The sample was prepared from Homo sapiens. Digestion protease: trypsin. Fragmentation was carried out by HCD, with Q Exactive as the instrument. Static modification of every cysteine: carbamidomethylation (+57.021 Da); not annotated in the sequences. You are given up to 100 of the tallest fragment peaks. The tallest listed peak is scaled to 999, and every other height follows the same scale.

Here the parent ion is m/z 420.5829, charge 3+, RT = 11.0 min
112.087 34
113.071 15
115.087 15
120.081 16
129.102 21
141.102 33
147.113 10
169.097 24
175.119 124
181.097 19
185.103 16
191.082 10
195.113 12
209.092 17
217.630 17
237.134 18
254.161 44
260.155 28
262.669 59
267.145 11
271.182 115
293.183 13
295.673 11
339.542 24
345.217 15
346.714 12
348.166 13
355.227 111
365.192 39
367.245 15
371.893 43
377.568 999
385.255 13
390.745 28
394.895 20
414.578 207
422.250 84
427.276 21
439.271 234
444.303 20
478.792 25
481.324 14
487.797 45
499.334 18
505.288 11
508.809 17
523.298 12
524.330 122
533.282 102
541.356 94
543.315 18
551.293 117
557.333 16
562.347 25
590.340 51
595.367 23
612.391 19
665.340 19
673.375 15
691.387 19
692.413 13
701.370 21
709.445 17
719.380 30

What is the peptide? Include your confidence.
EPRPAPAPIRR
Posterior probability: 99%
Could also be: none found

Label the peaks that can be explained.
y10^3 (377.568); y8^2 (439.271); p-18^3 (414.578); y1 (175.119); y4-17 (524.330); b5 (551.293); y4^2 (271.182); y6^2 (355.227); b5-18 (533.282); y4 (541.356); internal-PRPA (422.250); y4-17^2 (262.669); internal-PRPAPA (590.340); internal-PR (254.161); b3-18 (365.192); immonium R-17 (112.087); internal-PA-28 (141.102); b7 (719.380); y7^2 (390.745); internal-PA (169.097); y5-17 (595.367); y3-17 (427.276); b7-18 (701.370); y3 (444.303); y5 (612.391); a7 (691.387); b10^2 (543.315); b2-18 (209.092); y9-17^2 (508.809); y6 (709.445); y10-17^2 (557.333); internal-PIR (367.245); y9^3 (345.217); y8^3 (293.183); y6-17 (692.413); y6-17^2 (346.714); a5 (523.298); b5-18^2 (267.145)